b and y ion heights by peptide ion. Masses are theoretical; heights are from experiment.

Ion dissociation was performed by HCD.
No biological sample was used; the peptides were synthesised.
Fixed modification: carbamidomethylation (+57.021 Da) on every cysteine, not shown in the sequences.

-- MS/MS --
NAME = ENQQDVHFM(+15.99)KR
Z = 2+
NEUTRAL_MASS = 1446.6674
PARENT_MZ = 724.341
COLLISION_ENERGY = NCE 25
mz, INTENSITY, label
175.119, 76, y1
303.214, 19, y2
372.151, 30, b3
450.249, 33, y3
500.210, 20, b4
538.769, 18, y8 2+
597.318, 69, y4
602.798, 79, y9 2+
615.237, 37, b5
659.820, 59, y10 2+
714.305, 21, b6
734.377, 100, y5
833.445, 75, y6
851.364, 45, b7
948.472, 46, y7
998.433, 24, b8
1076.531, 31, y8
1204.589, 14, y9
1273.563, 37, b10

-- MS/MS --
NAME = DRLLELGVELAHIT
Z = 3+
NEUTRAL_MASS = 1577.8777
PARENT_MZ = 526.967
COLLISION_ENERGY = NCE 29
mz, INTENSITY, label
120.066, 7, y1
233.150, 3, y2
249.655, 1, b4 2+
272.135, 2, b2
277.668, 3, y5 2+
314.177, 5, b5 2+
342.190, 2, y6 2+
370.208, 21, y3
370.719, 3, b6 2+
391.724, 6, y7 2+
399.229, 17, b7 2+
420.235, 1, y8 2+
441.246, 28, y4
448.764, 5, b8 2+
476.777, 2, y9 2+
498.303, 14, b4
513.285, 2, b9 2+
554.330, 31, y5
569.827, 1, b10 2+
627.346, 73, b5
673.875, 4, b12 2+
683.372, 61, y6
730.417, 1, b13 2+
740.430, 22, b6
782.441, 8, y7
797.452, 100, b7
839.462, 18, y8
896.520, 19, b8
952.546, 2, y9
1025.563, 10, b9
1209.684, 2, b11

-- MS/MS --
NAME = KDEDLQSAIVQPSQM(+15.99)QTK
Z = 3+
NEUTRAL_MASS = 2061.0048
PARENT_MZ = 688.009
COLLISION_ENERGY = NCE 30
mz, INTENSITY, label
147.113, 4, y1
248.160, 3, y2
365.174, 4, b6 2+
408.690, 4, b7 2+
418.203, 28, y7 2+
444.209, 5, b8 2+
488.199, 3, b4
500.751, 4, b9 2+
523.254, 5, y4
601.283, 4, b5
729.341, 5, b6
738.345, 9, y6
816.373, 6, b7
835.398, 100, y7
887.411, 40, b8
963.456, 10, y8
1000.495, 45, b9
1062.525, 9, y9
1099.563, 13, b10
1227.622, 4, b11

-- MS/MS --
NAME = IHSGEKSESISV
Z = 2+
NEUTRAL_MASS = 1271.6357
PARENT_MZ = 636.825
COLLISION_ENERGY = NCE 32
mz, INTENSITY, label
118.086, 7, y1
205.118, 52, y2
251.150, 100, b2
318.202, 2, y3
338.182, 15, b3
370.190, 1, b7 2+
395.204, 1, b4
434.712, 4, b8 2+
478.228, 18, b9 2+
524.246, 10, b5
534.770, 8, b10 2+
578.286, 9, b11 2+
580.283, 35, y11 2+
652.341, 6, b6
739.373, 4, b7
749.404, 4, y7
868.416, 7, b8
878.447, 1, y8
935.468, 9, y9
955.448, 20, b9
1022.500, 49, y10
1068.532, 16, b10
1155.564, 1, b11
1159.559, 1, y11

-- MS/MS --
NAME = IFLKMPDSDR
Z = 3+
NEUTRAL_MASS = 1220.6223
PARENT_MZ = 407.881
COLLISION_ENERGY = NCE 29
mz, INTENSITY, label
175.119, 15, y1
261.160, 10, b2
290.146, 1, y2
295.132, 7, y5 2+
360.653, 1, y6 2+
377.178, 24, y3
424.700, 16, y7 2+
481.242, 5, y8 2+
492.205, 8, y4
554.776, 11, y9 2+
589.258, 100, y5
720.298, 61, y6
848.393, 25, y7
961.477, 1, y8

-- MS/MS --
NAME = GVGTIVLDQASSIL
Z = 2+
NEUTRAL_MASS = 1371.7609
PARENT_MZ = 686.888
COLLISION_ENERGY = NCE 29
mz, INTENSITY, label
132.102, 100, y1
157.097, 29, b2
214.119, 21, b3
245.186, 100, y2
315.166, 44, b4
428.250, 58, b5
527.319, 62, b6
640.403, 71, b7
755.430, 21, b8
883.488, 64, b9
954.525, 58, b10
1041.557, 23, b11
1128.589, 53, b12

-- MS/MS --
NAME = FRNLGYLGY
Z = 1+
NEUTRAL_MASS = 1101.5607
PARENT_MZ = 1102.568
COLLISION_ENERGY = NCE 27
mz, INTENSITY, label
304.177, 95, b2
352.187, 14, y3
418.220, 94, b3
515.250, 14, y4
531.304, 45, b4
588.325, 33, b5
685.356, 17, y6
751.389, 67, b6
799.398, 26, y7
864.473, 67, b7
921.494, 100, b8
955.500, 17, y8

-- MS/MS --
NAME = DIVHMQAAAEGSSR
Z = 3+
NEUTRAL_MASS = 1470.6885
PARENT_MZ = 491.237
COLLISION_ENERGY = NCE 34
mz, INTENSITY, label
175.095, 1, y3 2+
175.119, 47, y1
203.606, 1, y4 2+
229.118, 17, b2
262.151, 8, y2
303.646, 2, y6 2+
339.164, 1, y7 2+
349.183, 14, y3
362.676, 8, b6 2+
398.195, 12, b7 2+
406.204, 100, y4
433.713, 3, b8 2+
465.246, 18, b4
469.232, 1, b9 2+
535.247, 61, y5
572.762, 5, y11 2+
596.286, 13, b5
606.284, 64, y6
677.321, 14, y7
724.345, 27, b6
748.358, 8, y8
795.382, 34, b7
866.419, 13, b8
876.417, 3, y9
937.456, 4, b9
1007.457, 5, y10